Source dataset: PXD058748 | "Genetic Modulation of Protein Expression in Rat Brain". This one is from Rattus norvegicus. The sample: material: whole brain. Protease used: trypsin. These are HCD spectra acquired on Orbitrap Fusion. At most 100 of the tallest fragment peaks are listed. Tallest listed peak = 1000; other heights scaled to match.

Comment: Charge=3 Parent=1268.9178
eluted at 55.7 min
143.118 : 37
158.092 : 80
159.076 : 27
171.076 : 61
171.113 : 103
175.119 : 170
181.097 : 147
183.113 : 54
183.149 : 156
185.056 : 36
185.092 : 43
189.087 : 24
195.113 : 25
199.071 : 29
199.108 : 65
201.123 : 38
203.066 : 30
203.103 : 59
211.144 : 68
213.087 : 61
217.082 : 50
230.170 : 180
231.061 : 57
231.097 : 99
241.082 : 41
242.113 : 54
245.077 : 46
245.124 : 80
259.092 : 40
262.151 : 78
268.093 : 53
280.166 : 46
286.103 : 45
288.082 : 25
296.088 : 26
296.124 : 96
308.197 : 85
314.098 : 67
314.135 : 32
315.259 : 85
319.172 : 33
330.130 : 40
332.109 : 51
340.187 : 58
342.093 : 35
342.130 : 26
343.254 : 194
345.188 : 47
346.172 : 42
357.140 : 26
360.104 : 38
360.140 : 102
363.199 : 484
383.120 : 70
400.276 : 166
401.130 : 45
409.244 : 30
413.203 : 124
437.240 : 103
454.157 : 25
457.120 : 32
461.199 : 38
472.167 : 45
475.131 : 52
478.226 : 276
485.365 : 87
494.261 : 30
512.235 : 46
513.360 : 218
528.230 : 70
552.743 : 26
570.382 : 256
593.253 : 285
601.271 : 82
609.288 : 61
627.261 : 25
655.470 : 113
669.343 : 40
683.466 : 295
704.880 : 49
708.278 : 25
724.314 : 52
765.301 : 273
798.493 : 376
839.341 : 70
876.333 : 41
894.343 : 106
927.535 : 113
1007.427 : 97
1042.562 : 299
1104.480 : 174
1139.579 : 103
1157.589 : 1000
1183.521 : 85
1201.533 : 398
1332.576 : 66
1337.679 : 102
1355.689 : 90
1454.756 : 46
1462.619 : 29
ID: (tmt)-LGLGIDEDDPTVDDTSAAVTEEMPPLEGDDDTSR (prob. 0.99)
Modifications: a TMT 6/10/11-plex tag on the N-terminus
Formula: C154[13C]4H251N38[15N]O67S
Calculated monoisotopic mass: 3803.7258 Da
Explained intensity: 92%
Backbone bonds with an ion: 23 of 33
Order taken from the database: P10-T11, D13-E22
Ion assignments: int. GL-CO (143.118), y1-NH3 (158.092), int. SA (159.076), int. TS-H2O (171.076), int. GL (171.113), y1 (175.119), int. PT-H2O (181.097), int. TV-H2O (183.113), int. PL-CO (183.149), int. DP-CO (185.092), int. TS (189.087), int. PP (195.113), int. DT-H2O (199.071), int. PT (199.108), int. TV (201.123), int. DD-CO (203.066), int. TE-CO (203.103), int. PL (211.144), int. DP (213.087), int. DT (217.082), cleaved tag (230.170), int. DD (231.061), int. TE (231.097), int. EE-H2O (241.082), int. DE (245.077), y2-NH3 (245.124), int. EE (259.092), y2 (262.151), int. GDD (288.082), int. DPT-H2O (296.124), int. PPL (308.197), int. DDT-H2O (314.098), int. DPT (314.135), a1 (315.259), int. VDD (330.130), int. DDT (332.109), int. PLE (340.187), int. DED-H2O (342.093), int. TEE-H2O (342.130), b1 (343.254), y3-H2O (345.188), y3-NH3 (346.172), int. DED (360.104), int. TEE (360.140), y3 (363.199), b2 (400.276), int. DPTV (413.203), int. PPLE (437.240), y4-NH3 (461.199), int. DEDD (475.131), y4 (478.226), a3 (485.365), int. PPLEG (494.261), int. PLEGD (512.235), b3 (513.360), int. PTVDD (528.230), y10(2+) (552.743), b4 (570.382), y5 (593.253), y11(2+) (601.271), int. PPLEGD (609.288), int. PLEGDD (627.261), a5 (655.470), b5 (683.466), y6 (708.278), y7 (765.301), b6 (798.493), y8-H2O (876.333), y8 (894.343), b7 (927.535), y9 (1007.427), b8 (1042.562), y10 (1104.480), b9-H2O (1139.579), b9 (1157.589), y11-H2O (1183.521), y11 (1201.533), y12 (1332.576), b11-H2O (1337.679), b11 (1355.689), b12 (1454.756)